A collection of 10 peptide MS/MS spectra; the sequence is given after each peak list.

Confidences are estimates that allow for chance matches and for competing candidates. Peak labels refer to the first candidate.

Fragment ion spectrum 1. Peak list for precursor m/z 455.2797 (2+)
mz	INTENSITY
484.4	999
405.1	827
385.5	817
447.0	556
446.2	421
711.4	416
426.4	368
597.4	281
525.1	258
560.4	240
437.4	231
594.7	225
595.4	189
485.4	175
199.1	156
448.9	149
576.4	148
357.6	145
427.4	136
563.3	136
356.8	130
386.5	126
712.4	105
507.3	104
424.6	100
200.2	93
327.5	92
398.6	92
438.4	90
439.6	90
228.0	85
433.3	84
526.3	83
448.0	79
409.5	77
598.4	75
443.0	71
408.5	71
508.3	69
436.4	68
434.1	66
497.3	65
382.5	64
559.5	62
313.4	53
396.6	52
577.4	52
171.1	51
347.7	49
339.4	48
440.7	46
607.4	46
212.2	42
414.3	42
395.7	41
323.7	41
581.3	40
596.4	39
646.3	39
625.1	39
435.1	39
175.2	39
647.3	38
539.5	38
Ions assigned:
ion	m/z
y1 +R	175.2
y3 +PL	385.5
y4 +V	484.4
y5 +L	597.4
y6 +N	711.4
y7(2+) +P	405.1
b2 +TP	199.1
b4 +NL	426.4
b5 +V	525.1
b5-H2O	507.3
a2	171.1
precursor-H2O(2+)	446.2
y3 iso1	386.5
b4 iso1	427.4
y4 iso1	485.4
b5 iso1	526.3
y5 iso1	598.4
y6 iso1	712.4
Interpretation: TPNLVPLR
Confidence: very strong, 99%

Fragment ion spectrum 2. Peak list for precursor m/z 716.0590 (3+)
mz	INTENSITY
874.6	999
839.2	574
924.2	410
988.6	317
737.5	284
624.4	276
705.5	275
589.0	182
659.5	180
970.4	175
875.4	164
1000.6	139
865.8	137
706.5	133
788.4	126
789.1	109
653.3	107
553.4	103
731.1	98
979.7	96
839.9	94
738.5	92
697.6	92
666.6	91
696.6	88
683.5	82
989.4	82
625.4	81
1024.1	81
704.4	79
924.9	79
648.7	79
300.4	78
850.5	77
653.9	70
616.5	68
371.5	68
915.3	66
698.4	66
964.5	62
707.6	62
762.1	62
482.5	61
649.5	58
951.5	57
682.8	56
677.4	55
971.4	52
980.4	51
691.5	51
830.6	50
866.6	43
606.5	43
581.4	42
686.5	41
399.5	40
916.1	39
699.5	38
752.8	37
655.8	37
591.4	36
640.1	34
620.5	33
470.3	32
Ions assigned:
ion	m/z
y5	553.4
y6 +A	624.4
y7 +L	737.5
y8 +L	850.5
y9 +N	964.5
y11(2+) +PD	589.0
y12(2+) +Q	653.3
y13(2+) +R	731.1
y15(2+) +TD	839.2
y16(2+) +A	874.6
y17(2+) +V	924.2
y18(2+) +E	988.6
y18(3+)	659.5
y19(2+) +A	1024.1
b5	470.3
b7 +TD	686.5
b9 +RQ	970.4
b13(2+)	705.5
b14(2+) +L	762.1
b19(2+)	1000.6
y18-H2O(2+)	979.7
b13-H2O(2+)	696.6
y14(2+) or b15-H2O(2+)	788.4
y6 iso1	625.4
y7 iso1	738.5
b9 iso1	971.4
Interpretation: VAEVATDRQPDNLLAAHVVK
Confidence: very strong, 99%

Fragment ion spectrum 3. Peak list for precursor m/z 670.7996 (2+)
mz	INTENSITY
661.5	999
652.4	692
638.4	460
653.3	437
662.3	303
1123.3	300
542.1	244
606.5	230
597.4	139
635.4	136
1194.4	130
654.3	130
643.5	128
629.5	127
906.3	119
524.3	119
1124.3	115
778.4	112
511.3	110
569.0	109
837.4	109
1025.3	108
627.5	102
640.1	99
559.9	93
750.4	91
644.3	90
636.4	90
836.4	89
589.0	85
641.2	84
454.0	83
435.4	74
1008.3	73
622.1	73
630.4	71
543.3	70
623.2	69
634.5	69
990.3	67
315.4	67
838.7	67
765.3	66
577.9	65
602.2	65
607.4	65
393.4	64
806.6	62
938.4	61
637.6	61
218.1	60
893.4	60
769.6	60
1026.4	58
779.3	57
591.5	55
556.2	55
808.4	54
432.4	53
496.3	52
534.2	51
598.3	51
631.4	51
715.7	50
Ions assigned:
ion	m/z
y2 +AK	218.1
y7	778.4
y8 +K	906.3
y8(2+)	454.0
y9(2+) +D	511.3
y10(2+) +D	569.0
b7	765.3
b8 +K	893.4
b9 +D	1008.3
b10 +D	1123.3
b11 +A	1194.4
y10-H2O(2+)	559.9
b9-H2O	990.3
precursor-H2O(2+)	661.5
y7 iso1	779.3
b10 iso1	1124.3
Interpretation: GFDDKDSKDDAK
Confidence: very strong, 99%

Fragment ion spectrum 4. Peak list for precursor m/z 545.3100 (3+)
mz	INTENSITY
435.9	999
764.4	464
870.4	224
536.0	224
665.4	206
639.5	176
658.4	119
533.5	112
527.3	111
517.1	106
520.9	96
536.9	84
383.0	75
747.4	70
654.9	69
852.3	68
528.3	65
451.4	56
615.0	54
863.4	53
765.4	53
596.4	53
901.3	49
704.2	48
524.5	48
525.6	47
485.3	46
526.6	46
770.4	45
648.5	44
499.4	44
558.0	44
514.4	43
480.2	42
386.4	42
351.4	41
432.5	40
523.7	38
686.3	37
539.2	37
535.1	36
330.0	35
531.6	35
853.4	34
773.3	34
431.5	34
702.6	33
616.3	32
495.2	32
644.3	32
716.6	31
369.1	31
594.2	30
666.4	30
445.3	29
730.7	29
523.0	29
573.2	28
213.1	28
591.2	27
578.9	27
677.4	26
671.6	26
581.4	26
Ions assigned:
ion	m/z
y6	658.4
y7 +D	773.3
y8 +P	870.4
y8(2+)	435.9
y10(2+) +AV	520.9
b5	495.2
b6 +V	594.2
b7 +A	665.4
b8 +V	764.4
b7 iso1	666.4
b8 iso1	765.4
Interpretation: LPANVVAVPDPIETAK
Confidence: strong, 90%

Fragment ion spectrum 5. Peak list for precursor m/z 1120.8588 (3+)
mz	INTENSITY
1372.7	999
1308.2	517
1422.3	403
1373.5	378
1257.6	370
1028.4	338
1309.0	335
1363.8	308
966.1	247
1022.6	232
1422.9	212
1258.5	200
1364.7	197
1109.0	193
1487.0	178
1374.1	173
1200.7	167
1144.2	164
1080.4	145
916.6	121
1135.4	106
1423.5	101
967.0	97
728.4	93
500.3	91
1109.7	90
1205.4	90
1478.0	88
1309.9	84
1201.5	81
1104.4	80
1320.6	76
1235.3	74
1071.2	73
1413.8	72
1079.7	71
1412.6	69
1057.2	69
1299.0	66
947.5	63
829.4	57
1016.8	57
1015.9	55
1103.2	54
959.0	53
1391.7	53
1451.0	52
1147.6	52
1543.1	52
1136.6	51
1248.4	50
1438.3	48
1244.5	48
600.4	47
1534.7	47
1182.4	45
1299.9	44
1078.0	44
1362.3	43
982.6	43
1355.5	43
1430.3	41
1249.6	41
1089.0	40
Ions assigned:
ion	m/z
y6	600.4
y7 +Q	728.4
y11	1182.4
y16(2+)	916.6
y17(2+) +V	966.1
y19(2+) +EV	1080.4
y20(2+) +Q	1144.2
y21(2+) +L	1200.7
y22(2+) +N	1257.6
y23(2+) +T	1308.2
y24(2+) +E	1372.7
y25(2+) +V	1422.3
y26(2+) +E	1487.0
y28(3+) +MQ	1078.0
y24-H2O(2+)	1363.8
b4-H2O	500.3
b12-H2O	1412.6
Interpretation: EMQEVETNLQEVVFDHLHSC[+45.9877]AFQGTPLGR
Confidence: very strong, 99%

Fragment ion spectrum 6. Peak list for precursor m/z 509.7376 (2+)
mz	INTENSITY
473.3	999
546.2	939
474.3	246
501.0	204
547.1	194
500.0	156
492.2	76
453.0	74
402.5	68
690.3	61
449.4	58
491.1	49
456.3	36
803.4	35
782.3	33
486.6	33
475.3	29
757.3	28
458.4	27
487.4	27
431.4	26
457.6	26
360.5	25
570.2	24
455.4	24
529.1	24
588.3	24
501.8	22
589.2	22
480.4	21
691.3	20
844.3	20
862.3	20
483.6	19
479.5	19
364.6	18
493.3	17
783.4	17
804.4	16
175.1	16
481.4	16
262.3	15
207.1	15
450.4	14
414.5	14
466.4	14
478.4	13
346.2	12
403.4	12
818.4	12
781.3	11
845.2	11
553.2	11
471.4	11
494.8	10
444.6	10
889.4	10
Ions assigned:
ion	m/z
y4	473.3
y5 +D	588.3
b3 +[-17.0265]-QYR	431.4
b4 +D	546.2
b6 +PN	757.3
b7 +S	844.3
y4-H2O	455.4
y4-NH3	456.3
y5-H2O	570.2
b4-NH3	529.1
precursor-H2O(2+)	501.0
y4 iso1	474.3
b4 iso1	547.1
b7 iso1	845.2
Interpretation: [-17.0265]-QYRDPNSR
Confidence: strong, 95%

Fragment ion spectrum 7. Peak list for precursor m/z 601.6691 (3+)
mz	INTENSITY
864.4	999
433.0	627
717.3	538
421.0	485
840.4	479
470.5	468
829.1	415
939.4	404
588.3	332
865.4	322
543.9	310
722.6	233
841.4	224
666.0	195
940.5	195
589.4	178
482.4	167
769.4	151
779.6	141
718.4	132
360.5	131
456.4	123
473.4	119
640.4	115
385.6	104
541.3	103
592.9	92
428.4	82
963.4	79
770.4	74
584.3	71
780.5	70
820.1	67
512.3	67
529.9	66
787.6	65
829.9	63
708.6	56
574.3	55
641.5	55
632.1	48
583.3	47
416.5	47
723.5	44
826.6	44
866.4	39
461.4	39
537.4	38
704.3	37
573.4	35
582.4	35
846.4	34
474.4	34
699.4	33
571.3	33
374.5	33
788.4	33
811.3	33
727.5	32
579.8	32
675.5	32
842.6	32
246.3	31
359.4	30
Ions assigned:
ion	m/z
y4	473.4
y5 +D	588.3
y6 +E	717.3
y7 +F	864.4
y7(2+)	433.0
y8(2+) +V	482.4
y10(2+) +EA	582.4
y11(2+) +V	632.1
b5	541.3
b6 +V	640.4
b7 +E	769.4
b7(2+)	385.6
b8 +A	840.4
b8(2+)	421.0
b9 +V	939.4
b9(2+)	470.5
b10(2+) +F	543.9
b12(2+) +ED	666.0
b13(2+) +I	722.6
b14(2+) +N	779.6
b15(2+) +V	829.1
y6-H2O	699.4
y7-H2O	846.4
y4 iso1	474.4
b6 iso1	641.5
y6 iso1	718.4
b8 iso1	841.4
y7 iso1	865.4
b9 iso1	940.5
Interpretation: KADLIVEAVFEDINVK
Confidence: very strong, 99%

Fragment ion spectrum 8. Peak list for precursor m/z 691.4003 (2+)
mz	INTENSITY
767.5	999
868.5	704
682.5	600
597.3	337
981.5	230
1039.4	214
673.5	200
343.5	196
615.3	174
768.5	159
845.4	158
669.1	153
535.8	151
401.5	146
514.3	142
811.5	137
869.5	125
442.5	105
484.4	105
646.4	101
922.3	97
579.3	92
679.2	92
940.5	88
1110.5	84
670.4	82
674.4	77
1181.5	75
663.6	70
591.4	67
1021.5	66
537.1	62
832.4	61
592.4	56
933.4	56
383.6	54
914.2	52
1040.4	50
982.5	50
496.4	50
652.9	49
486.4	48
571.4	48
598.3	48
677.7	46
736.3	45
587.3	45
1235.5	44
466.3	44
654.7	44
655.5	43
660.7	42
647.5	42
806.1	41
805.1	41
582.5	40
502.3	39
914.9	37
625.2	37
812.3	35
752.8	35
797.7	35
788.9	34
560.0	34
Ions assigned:
ion	m/z
y4	442.5
y5 +E	571.4
y6 +V	670.4
y7 +P	767.5
y8 +T	868.5
y9 +L	981.5
y10 +E	1110.5
y11(2+) +A	591.4
b5	514.3
b6 +T	615.3
b8 +PV	811.5
b9 +E	940.5
b10 +V	1039.4
b12 +PV	1235.5
b5-H2O	496.4
b6-H2O	597.3
b10-H2O	1021.5
a5	486.4
precursor-H2O(2+)	682.5
b6-H2O iso1	598.3
y7 iso1	768.5
b8 iso1	812.3
y8 iso1	869.5
y9 iso1	982.5
b10 iso1	1040.4
Interpretation: ISAELTPVEVPVK
Confidence: very strong, 99%

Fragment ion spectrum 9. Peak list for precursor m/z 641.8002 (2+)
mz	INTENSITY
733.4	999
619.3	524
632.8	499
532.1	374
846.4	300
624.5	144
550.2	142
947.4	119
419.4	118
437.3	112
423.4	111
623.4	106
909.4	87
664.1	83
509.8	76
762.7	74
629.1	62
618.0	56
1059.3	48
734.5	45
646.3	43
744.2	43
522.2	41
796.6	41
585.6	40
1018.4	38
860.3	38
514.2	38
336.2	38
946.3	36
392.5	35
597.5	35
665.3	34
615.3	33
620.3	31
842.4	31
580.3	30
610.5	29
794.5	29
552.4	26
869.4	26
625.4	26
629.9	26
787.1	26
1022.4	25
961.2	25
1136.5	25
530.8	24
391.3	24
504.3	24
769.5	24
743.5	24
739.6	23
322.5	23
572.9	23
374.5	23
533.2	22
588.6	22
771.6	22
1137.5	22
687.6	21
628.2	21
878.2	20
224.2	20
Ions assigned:
ion	m/z
y3 +TFR	423.4
y5 +PV	619.3
y6 +N	733.4
y7 +I	846.4
y8 +T	947.4
y9 +A	1018.4
b3 +C[+45.9877]DA	336.2
b4 +T	437.3
b5 +I	550.2
b6 +N	664.1
b8 +PV	860.3
b9 +T	961.2
y4-H2O	504.3
b5-H2O	532.1
b6-H2O	646.3
b7-NH3	744.2
b8-H2O	842.4
precursor-H2O(2+)	632.8
b5-H2O iso1	533.2
y5 iso1	620.3
y6 iso1	734.5
Interpretation: C[+45.9877]DATINPVTFR
Confidence: very strong, 99%

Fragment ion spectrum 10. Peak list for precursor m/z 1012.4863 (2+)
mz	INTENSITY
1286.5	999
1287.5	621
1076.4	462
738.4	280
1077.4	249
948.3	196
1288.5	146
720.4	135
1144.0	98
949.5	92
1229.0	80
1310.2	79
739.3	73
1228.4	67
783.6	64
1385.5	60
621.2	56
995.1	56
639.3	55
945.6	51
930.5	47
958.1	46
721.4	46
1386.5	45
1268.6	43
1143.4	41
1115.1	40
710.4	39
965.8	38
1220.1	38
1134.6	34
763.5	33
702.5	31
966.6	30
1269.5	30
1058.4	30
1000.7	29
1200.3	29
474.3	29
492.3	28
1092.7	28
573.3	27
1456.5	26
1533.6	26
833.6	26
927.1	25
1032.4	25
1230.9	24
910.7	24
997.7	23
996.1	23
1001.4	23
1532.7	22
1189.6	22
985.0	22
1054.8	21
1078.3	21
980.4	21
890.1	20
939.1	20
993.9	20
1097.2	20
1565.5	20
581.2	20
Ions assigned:
ion	m/z
y10	1076.4
y12 +PI	1286.5
y13 +V	1385.5
y14 +F	1532.7
b6	639.3
b7 +V	738.4
b9 +PI	948.3
y10-H2O	1058.4
b6-H2O	621.2
b7-H2O	720.4
b7-H2O iso1	721.4
b7 iso1	739.3
b9 iso1	949.5
y10 iso1	1077.4
y12 iso1	1287.5
y13 iso1	1386.5
y14 iso1	1533.6
Interpretation: TGFADFVPIPSEGTSDEVR
Confidence: strong, 90%

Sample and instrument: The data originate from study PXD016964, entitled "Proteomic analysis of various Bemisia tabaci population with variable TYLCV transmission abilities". The sample under study is from Bemisia tabaci. Adults ground in liquid nitrogen, TCA-acetone precipitation, urea solubilisation, DTT reduction, MMTS blocking, trypsin digestion, SPE desalting; nanoLC C18 on LTQ Orbitrap Velos, top-10 DDA, triplicate injections with blanks. Experimental condition: material: whole adult insects; medium: cotton seedlings. Protein cleavage by trypsin. Spectrometer: LTQ Orbitrap Velos. MS2 resolution: low (0.5 m/z tolerance).